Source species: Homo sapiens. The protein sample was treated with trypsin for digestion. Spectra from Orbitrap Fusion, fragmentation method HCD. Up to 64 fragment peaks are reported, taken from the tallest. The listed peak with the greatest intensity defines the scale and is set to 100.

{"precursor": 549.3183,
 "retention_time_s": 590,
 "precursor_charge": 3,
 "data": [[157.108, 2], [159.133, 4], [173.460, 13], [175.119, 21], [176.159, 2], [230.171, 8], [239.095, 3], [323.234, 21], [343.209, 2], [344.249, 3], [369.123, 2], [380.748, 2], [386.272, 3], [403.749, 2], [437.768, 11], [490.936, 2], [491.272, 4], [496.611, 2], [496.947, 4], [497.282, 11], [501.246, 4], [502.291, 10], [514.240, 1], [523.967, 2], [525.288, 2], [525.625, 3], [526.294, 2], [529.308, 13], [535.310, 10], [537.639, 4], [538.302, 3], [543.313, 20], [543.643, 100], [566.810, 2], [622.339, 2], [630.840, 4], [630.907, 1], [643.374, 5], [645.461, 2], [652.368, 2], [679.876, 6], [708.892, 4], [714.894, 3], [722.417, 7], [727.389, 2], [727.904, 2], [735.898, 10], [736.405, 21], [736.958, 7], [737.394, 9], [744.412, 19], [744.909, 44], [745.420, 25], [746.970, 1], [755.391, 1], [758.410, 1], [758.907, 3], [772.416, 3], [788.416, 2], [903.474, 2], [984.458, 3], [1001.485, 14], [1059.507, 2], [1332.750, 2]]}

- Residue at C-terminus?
  R = arginine.

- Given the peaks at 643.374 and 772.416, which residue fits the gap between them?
  Gap of 129.042 observed, consistent with residue mass 129.043 for glutamate (E).

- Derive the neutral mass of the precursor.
  1644.933 Da, from (m/z − 1.00728) × 3.

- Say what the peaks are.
  157.108  y1-H2O
175.119  y1
230.171  cleaved tag
323.234  y3^2
380.748  y4^2
386.272  b1
437.768  y5^2
501.246  b6^2
502.291  y6^2
543.313  prec-H2O^3
543.643  prec-NH3^3
566.810  y7^2
630.840  y8^2
643.374  b3
645.461  y3
679.876  b7^2
727.904  b8-NH3^2
755.391  b4-NH3
772.416  b4
984.458  b6-NH3
1001.485  b6

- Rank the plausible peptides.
  (tmt)-RQEENDK(tmt)LR
Assignment confidence: 99%

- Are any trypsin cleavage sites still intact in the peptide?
  After R1 and K7; 2 in total.